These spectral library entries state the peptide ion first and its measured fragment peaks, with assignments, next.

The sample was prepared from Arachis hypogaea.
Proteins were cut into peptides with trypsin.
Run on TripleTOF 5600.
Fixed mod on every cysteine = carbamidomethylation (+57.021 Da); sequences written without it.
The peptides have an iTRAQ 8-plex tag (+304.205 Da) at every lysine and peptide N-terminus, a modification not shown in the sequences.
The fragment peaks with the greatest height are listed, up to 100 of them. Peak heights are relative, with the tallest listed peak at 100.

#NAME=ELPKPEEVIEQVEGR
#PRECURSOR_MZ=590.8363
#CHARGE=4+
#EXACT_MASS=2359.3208
Peak	m/z	height	label
1	110.073	11
2	129.064	14
3	136.076	30
4	138.036	18
5	139.086	11
6	140.053	12
7	141.092	13
8	141.102	11
9	143.100	25
10	145.098	21
11	145.106	13
12	147.108	21
13	158.092	16	y1-NH3
14	159.093	11
15	161.112	13
16	175.119	22	y1
17	183.112	13
18	199.110	31
19	200.141	11
20	201.183	44
21	203.182	20
22	205.192	12
23	215.117	11	y2-NH3
24	219.195	35
25	221.193	12
26	227.081	17
27	227.103	64
28	228.132	12
29	229.116	11
30	232.141	41	y2
31	240.101	19
32	241.081	10
33	258.105	10
34	259.094	30
35	305.214	34	tag ion
36	323.222	9
37	326.147	7
38	339.153	11
39	344.169	9
40	356.147	39	int(PEE)
41	361.185	32	y3
42	371.188	11
43	388.292	10
44	404.277	15
45	406.260	9	a1
46	418.302	10
47	420.240	10
48	433.252	7
49	434.249	100	b1
50	434.266	53
51	451.314	24
52	455.215	17	int(PEEV)
53	460.251	20	y4
54	460.272	8
55	461.300	26
56	470.260	9	int(VIEQ)
57	502.363	8
58	517.355	9
59	519.337	10	a2
60	530.353	16
61	538.332	10
62	547.321	23
63	547.343	51	b2
64	566.346	8
65	570.297	11	y5-H2O
66	571.270	15
67	576.323	16
68	588.312	56	y5
69	598.327	8
70	622.326	7
71	661.398	10
72	675.401	16
73	682.305	9
74	699.347	16	y6-H2O
75	704.375	8
76	716.418	28	b7++
77	717.333	26
78	717.360	65	y6
79	754.482	8
80	772.474	8
81	830.415	12
82	830.435	13	y7
83	830.461	13
84	831.436	22
85	857.500	12
86	871.482	9
87	885.527	8
88	929.500	9	y8
89	984.566	8	int(PKPEEV)
90	1048.723	9
91	1076.686	78	b4
92	1077.712	22
93	1187.600	9	y10
94	1212.653	7
95	1285.670	8
96	1301.782	17
97	1432.807	18
98	1502.894	9	a8
99	1529.905	9
100	1530.875	12	b8
Reliability: 99%